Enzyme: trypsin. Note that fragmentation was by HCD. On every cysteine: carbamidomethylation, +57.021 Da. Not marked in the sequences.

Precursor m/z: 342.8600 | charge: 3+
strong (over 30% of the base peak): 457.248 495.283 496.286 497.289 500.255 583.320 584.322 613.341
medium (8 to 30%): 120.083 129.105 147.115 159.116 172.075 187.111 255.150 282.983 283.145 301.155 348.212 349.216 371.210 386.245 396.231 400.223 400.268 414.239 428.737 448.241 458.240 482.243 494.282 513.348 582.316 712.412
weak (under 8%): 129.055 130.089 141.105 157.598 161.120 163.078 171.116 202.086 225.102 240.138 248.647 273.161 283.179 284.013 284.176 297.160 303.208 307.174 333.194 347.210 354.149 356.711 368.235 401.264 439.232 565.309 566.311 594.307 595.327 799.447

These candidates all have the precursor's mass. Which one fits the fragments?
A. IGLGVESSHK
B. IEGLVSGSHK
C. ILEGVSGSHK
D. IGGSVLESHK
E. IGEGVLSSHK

IGGSVLESHK, choice D. Matched fragment ions of the b and y series: 7 for A, 4 for B, 4 for C, 12 for D and 7 for E.

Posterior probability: 99%
Fragment ions: 147.12 = y1, 284.18 = y2, 371.21 = y3, 500.26 = y4, 613.34 = y5, 307.17 = y5++, 712.41 = y6, 356.71 = y6++, 799.45 = y7, 400.22 = y7++, 428.74 = y8++, 457.25 = y9++, 171.12 = b2, 414.24 = b5, 129.11 = y1-H2O, 130.09 = y1-NH3, 482.24 = y4-H2O, 595.33 = y5-H2O, 448.24 = y9-H2O++, 297.16 = b4-H2O, 396.23 = b5-H2O, 386.25 = a5, 202.09 = int. GGS, 301.16 = int. GGSV, 354.15 = int. ESH